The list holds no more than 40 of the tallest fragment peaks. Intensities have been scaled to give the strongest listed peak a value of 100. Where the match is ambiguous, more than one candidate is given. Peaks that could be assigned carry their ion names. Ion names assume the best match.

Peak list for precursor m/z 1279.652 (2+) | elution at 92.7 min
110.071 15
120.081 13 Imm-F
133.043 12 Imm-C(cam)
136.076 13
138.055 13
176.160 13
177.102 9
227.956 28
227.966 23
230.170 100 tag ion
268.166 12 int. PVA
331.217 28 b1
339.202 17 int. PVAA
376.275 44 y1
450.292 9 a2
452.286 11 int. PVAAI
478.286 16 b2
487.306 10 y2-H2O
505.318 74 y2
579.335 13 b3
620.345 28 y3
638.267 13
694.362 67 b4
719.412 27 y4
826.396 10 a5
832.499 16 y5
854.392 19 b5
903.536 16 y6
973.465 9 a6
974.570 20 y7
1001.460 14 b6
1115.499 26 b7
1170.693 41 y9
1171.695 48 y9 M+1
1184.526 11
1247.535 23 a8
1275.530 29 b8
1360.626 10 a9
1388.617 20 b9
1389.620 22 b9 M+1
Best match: [TMT6plex]-TFTDC[Carbamidomethyl]FNC[Carbamidomethyl]LPVAAIVDEK[TMT6plex]
Reliability: 0.99
PTMs: a TMT 6/10/11-plex tag on the N-terminus, carbamidomethylation on C5, carbamidomethylation on C8 and a TMT 6/10/11-plex tag on K18; Neutral mass: 2557.289 Da

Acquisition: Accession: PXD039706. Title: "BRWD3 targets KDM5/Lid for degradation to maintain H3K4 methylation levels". Sample source (organism): Drosophila melanogaster. Recorded for this sample: material: embryos; time: 18-24 h after egg laying; extract: anti-HA immunoprecipitation; mixed conditions: BRWD3-HA IP and Oregon-R control IP, 3 replicates each. The digest was prepared with trypsin. Acquired on Orbitrap Fusion with HCD.